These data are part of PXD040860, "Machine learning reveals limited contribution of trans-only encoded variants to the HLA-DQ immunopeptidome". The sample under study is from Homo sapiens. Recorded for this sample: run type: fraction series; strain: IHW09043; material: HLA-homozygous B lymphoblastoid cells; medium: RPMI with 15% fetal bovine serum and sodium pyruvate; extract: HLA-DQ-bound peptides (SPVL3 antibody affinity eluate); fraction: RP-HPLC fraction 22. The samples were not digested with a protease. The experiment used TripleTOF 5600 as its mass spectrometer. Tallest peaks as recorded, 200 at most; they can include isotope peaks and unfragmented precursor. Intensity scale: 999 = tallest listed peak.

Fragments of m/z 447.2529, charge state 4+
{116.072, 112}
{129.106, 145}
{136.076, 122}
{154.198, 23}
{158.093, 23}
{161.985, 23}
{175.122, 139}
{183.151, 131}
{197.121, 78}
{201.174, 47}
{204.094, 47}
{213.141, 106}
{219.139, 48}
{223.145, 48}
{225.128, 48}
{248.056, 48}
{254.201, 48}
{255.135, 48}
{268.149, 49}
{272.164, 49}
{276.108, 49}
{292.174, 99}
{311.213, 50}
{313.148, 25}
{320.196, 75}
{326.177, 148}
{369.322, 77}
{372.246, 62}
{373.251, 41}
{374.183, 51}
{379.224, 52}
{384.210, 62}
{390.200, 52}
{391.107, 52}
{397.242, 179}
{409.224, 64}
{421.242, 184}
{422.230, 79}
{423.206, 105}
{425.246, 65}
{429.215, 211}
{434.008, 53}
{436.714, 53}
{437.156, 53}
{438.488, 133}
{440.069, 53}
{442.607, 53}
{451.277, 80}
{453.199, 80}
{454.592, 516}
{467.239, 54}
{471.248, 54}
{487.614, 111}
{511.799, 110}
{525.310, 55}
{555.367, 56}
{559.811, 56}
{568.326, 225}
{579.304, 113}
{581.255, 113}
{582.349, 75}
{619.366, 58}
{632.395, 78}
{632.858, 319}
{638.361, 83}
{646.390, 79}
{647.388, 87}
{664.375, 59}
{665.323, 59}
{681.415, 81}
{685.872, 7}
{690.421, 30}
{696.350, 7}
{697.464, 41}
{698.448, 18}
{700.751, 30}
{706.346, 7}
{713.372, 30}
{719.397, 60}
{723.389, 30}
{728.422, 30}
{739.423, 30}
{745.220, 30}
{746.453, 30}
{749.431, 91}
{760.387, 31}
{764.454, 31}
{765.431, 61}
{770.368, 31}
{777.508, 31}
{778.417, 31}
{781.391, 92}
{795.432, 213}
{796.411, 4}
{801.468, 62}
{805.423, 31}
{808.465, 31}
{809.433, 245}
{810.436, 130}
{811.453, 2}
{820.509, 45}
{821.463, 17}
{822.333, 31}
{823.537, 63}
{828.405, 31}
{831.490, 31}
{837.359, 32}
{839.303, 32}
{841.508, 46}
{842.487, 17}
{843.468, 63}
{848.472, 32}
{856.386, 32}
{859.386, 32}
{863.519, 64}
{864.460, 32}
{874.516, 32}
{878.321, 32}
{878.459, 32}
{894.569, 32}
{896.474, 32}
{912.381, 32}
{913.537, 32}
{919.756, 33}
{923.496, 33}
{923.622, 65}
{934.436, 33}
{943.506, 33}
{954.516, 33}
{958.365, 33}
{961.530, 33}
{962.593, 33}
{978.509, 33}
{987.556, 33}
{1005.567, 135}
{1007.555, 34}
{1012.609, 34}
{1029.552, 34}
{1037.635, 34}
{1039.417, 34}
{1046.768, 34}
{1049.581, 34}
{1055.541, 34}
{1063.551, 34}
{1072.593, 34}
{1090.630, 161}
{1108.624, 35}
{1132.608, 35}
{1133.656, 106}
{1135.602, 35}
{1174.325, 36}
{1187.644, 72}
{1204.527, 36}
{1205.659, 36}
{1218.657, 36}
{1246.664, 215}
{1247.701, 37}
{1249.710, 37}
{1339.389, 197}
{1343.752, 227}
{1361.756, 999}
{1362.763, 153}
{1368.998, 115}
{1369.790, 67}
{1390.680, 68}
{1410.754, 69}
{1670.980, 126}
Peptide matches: {"DPLVPEIARIYKTDR": "high, 99%"}
Chemical formula: C80H132N22O24 | Calculated mass: 1784.9785 Da | Precursor error: +2.2 ppm | Backbone bonds with an ion: 9 of 14 | Neutral mass: 1784.982 Da
Assignments: 136.076: imm. Y | 158.093: y(1)-NH3 | 175.122: y(1) | 326.177: b(3) | 379.224: y(9) 3+ | 422.230: y(10) 3+ | 425.246: b(4) | 454.592: y(11) 3+ | 487.614: y(12) 3+ | 511.799: y(8) 2+ | 525.310: y(13) 3+ | 559.811: y(9)-NH3 2+ | 568.326: y(9) 2+ | 632.858: y(10) 2+ | 665.323: y(5)-NH3 | 778.417: y(6)-NH3 | 795.432: y(6) | 1005.567: y(8)-NH3 | 1247.701: y(10)-NH3 | 1249.710: b(11)-H2O | 1343.752: y(11)-H2O | 1361.756: y(11) | 1362.763: y(11) isotope | 1670.980: y(14)